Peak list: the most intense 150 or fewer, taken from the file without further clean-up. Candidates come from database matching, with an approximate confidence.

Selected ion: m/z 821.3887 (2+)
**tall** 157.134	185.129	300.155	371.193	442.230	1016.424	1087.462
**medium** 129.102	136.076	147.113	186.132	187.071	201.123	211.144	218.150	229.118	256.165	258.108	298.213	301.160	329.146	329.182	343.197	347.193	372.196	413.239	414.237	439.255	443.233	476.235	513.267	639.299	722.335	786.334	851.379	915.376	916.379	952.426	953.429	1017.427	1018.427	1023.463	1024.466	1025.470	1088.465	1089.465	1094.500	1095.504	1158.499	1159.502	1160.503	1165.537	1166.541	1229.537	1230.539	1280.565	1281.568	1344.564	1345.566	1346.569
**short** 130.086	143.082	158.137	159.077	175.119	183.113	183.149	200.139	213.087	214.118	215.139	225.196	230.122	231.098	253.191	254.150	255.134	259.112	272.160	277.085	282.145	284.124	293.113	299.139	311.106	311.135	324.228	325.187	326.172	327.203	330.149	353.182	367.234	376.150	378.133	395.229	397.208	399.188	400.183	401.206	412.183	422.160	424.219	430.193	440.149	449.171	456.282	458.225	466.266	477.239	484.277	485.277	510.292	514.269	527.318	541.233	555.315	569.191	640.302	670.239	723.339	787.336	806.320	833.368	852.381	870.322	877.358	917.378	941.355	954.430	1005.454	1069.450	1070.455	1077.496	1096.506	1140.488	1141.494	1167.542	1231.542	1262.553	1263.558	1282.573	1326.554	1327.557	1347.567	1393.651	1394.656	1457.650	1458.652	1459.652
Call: LAIDAAATEM[Oxidation]YEEAK, probability 0.99
Molecular formula: C70H112N16O27S
Calculated monoisotopic mass: 1640.7604 Da
Protein's organism: Thermoclostridium stercorarium
Observed mass: 1640.763 Da
Matched peaks: [(185.129, "b2+"), (300.155, "internal AID"), (371.193, "internal AIDA"), (157.134, "a2+"), (1087.462, "y9+"), (1016.424, "y8+"), (1158.499, "y10+"), (1023.463, "y9-CH4SO+"), (229.118, "internal ID"), (1344.564, "y12+"), (1088.465, "y9+ isotope"), (258.108, "internal DAA"), (329.146, "internal DAAA"), (1094.500, "y10-CH4SO+"), (952.426, "y8-CH4SO+"), (1280.565, "y12-CH4SO+"), (1345.566, "y12+ isotope"), (1017.427, "y8+ isotope"), (1159.502, "y10+ isotope"), (218.150, "y2+"), (1095.504, "y10-CH4SO+ isotope"), (1229.537, "y11+"), (1024.466, "y9-CH4SO+ isotope"), (1281.568, "y12-CH4SO+ isotope"), (639.299, "y5+"), (413.239, "b4+"), (1165.537, "y11-CH4SO+"), (786.334, "y6+"), (476.235, "y4+"), (136.076, "imm. Y"), (915.376, "y7+"), (1346.569, "y12+ 2nd isotope"), (1230.539, "y11+ isotope"), (329.182, "y3-H2O+"), (1089.465, "y9+ 2nd isotope"), (347.193, "y3+"), (953.429, "y8-CH4SO+ isotope"), (187.071, "internal DA"), (1160.503, "y10+ 2nd isotope"), (147.113, "y1+"), (372.196, "internal AIDA isotope"), (722.335, "y6-CH4SO+"), (1166.541, "y11-CH4SO+ isotope"), (301.160, "internal AID isotope"), (851.379, "y7-CH4SO+"), (186.132, "b2+ isotope"), (129.102, "y1-H2O+"), (1018.427, "y8+ 2nd isotope"), (201.123, "y2-NH3+"), (298.213, "b3+"), (1025.470, "y9-CH4SO+ 2nd isotope"), (916.379, "y7+ isotope"), (1282.573, "y12-CH4SO+ 2nd isotope"), (484.277, "b5+"), (787.336, "y6+ isotope"), (1231.542, "y11+ 2nd isotope"), (130.086, "y1-NH3+"), (1069.450, "y9-H2O+"), (1096.506, "y10-CH4SO+ 2nd isotope"), (456.282, "a5+"), (640.302, "y5+ isotope"), (158.137, "a2+ isotope"), (555.315, "b6+"), (1167.542, "y11-CH4SO+ 2nd isotope"), (293.113, "internal YE"), (1458.652, "y13+ isotope"), (1457.650, "y13+"), (214.118, "internal AAA"), (143.082, "internal AA"), (440.149, "internal EM[Oxidation]Y"), (1393.651, "y13-CH4SO+"), (378.133, "internal TEM[Oxidation]"), (852.381, "y7-CH4SO+ isotope"), (213.087, "internal TE-H2O"), (954.430, "y8-CH4SO+ 2nd isotope"), (1394.656, "y13-CH4SO+ isotope"), (458.225, "y4-H2O+"), (569.191, "internal EM[Oxidation]YE"), (159.077, "internal DA-CO"), (330.149, "internal DAAA isotope"), (723.339, "y6-CH4SO+ isotope"), (311.106, "internal M[Oxidation]Y"), (1070.455, "y9-H2O+ isotope"), (917.378, "y7+ 2nd isotope"), (485.277, "b5+ isotope"), (477.239, "y4+ isotope"), (1140.488, "y10-H2O+"), (259.112, "internal DAA isotope"), (1459.652, "y13+ 2nd isotope"), (1326.554, "y12-H2O+"), (395.229, "b4-H2O+"), (277.085, "internal EM[Oxidation]"), (230.122, "internal ID isotope"), (466.266, "b5-H2O+"), (449.171, "internal ATEM[Oxidation]"), (1141.494, "y10-H2O+ isotope"), (1347.567, "y12+ 3rd isotope"), (1327.557, "y12-H2O+ isotope"), (527.318, "a6+"), (200.139, "y2-H2O+"), (231.098, "internal TE")]

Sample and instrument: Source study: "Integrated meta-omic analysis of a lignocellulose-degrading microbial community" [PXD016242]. Sample details: organism: SEM1b microbial consortium (Ruminiclostridium thermocellum, Coprothermobacter proteolyticus, Methanothermobacter thermautotrophicus and others); material: cells from culture; medium: spruce cellulose medium; time: 23 h. The protein sample was treated with trypsin for digestion. Recorded with HCD fragmentation (instrument: Q Exactive).